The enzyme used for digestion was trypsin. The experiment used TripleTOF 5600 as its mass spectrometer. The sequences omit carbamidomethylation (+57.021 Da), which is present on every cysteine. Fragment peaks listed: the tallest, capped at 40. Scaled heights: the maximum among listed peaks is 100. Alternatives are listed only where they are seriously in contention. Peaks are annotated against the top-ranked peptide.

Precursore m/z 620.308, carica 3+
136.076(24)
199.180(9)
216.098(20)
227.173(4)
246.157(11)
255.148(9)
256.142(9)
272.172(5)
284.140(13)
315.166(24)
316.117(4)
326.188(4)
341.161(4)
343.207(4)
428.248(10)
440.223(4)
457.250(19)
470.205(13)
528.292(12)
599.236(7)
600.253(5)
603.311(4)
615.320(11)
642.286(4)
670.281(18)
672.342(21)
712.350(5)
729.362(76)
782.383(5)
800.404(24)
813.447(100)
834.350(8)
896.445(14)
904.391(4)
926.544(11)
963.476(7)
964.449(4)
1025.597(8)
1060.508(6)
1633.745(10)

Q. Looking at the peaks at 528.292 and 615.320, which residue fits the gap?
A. Measured gap 87.028 versus residue mass 87.032: a match to serine (S).

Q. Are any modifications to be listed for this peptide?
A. No, none to report.

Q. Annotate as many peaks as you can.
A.
  272.172 y2+ +PR
  343.207 y3+ +A
  457.250 y4+ +N
  528.292 y5+ +A
  615.320 y6+ +S
  672.342 y7+ +G
  729.362 y8+ +G
  800.404 y9+ +A
  963.476 y10+ +Y
  227.173 b2+ +IL
  896.445 b8+
  255.148 y2-NH3+
  326.188 y3-NH3+
  440.223 y4-NH3+
  712.350 y8-NH3+
  782.383 y9-H2O+
  199.180 a2+
  216.098 int. GSA
  256.142 int. PW-CO
  284.140 int. PW
  341.161 int. PWG
  470.205 int. PWGE
  670.281 int. PWGEEA
  136.076 Y immonium

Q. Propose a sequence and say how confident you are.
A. ILPWGEEAYAGGSANAPR
Match probability: 99%